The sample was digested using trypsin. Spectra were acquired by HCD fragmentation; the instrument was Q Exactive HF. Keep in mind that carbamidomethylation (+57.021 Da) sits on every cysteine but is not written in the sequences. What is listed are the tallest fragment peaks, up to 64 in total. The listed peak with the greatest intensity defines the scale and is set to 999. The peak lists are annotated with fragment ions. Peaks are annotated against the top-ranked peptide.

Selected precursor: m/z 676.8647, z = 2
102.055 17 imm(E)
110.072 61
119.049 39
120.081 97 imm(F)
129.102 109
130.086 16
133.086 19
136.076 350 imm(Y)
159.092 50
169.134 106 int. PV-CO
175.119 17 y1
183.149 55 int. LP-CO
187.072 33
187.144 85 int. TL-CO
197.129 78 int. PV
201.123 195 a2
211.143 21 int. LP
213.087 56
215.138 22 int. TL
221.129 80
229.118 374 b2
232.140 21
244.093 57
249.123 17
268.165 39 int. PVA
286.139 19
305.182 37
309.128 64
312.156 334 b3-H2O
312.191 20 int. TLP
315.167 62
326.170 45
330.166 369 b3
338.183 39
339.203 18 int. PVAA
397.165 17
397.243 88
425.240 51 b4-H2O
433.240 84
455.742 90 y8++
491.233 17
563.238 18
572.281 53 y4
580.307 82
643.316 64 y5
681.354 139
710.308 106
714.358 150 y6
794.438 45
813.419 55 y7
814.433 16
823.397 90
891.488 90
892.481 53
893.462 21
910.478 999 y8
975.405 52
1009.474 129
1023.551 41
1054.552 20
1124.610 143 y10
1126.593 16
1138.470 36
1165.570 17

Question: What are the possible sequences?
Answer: VETLPVAAYFSR
ID confidence: 0.99

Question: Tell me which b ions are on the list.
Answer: b2 and b3.

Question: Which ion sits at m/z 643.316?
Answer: m/z 643.316 is y5: the last 5 residues (AYFSR), charge 1+.

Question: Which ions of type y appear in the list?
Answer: y1, y4, y5, y6, y7, y8 and y10.

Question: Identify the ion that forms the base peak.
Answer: The peak at m/z 910.478 is assigned to y8, which represents the last 8 residues (PVAAYFSR), charge 1+.